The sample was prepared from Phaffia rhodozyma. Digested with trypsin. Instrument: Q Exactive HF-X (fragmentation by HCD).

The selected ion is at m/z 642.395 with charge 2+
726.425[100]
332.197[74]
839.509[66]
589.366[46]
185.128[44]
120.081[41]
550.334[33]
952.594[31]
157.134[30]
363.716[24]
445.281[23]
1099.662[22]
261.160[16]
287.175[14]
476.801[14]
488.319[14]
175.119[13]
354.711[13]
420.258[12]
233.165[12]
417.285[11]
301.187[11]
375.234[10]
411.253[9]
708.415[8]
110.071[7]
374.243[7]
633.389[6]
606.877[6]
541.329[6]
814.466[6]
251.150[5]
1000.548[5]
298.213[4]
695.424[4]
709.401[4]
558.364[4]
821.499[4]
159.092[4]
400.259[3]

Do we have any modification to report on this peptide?
No, none.

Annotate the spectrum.
mz,ion
175.119,y1+
375.234,y3+
488.319,y4+
589.366,y5+
726.425,y6+
363.716,y6++
839.509,y7+
420.258,y7++
952.594,y8+
476.801,y8++
1099.662,y9+
550.334,y9++
606.877,y10++
185.128,b2+
332.197,b3+
445.281,b4+
558.364,b5+
695.424,b6+
708.415,y6-H2O+
709.401,y6-NH3+
354.711,y6-H2O++
821.499,y7-H2O+
411.253,y7-H2O++
541.329,y9-H2O++
157.134,a2+
417.285,a4+
633.389,precursor-H2O++
233.165,LF-CO internal
251.150,LH internal
261.160,LF internal
374.243,LFL internal
110.071,imm H
120.081,imm F

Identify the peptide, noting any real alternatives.
ALFLLHTISLR [99%]

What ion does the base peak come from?
m/z 726.425 represents y6+, namely the last 6 residues (HTISLR), charge 1+.

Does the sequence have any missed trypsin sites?
None were missed.

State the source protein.
Queuosine 5'-phosphate N-glycosylase/hydrolase (A0A0F7SJX0), residues 243 to 253.